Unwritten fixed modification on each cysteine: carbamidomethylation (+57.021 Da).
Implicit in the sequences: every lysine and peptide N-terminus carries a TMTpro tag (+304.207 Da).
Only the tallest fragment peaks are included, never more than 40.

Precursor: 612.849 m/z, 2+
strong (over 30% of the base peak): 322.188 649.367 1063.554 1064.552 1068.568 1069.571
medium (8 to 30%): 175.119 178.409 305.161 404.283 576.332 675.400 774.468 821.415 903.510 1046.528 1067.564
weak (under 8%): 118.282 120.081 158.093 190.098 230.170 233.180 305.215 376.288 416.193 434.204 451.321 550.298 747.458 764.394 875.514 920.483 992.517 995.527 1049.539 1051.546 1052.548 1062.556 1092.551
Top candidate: VGDVVEFR (99%)
Bonds covered: 7 of 7
Source protein: NADH-cytochrome b5 reductase 1 (CYB5R1, Q9UHQ9)
Precursor neutral mass: 1223.683 Da
Peak annotations: y2 322.188, y5 649.367, b3 576.332, b6 903.510, b4 675.400, y1 175.119, b5 774.468, y7 821.415, b1 404.283, y2-NH3 305.161, y1-NH3 158.093, imm(F) 120.081, cleaved tag 305.215, a1 376.288, y6 764.394, y4 550.298, y3-NH3 434.204, a6 875.514

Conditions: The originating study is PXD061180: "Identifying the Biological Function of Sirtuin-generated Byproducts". Taxonomy: Homo sapiens. The sample: strain: HCT116; material: cell lysate; extract: soluble fraction after 48-58 °C heat gradient; multiplexed treatments: water control, O-acetyl-ADP-ribose, ADP-ribose, nicotinamide, NAD, AMP (1 mM each). enzyme=trypsin. Peptides were fragmented with HCD and the spectra were recorded on Orbitrap Fusion Lumos.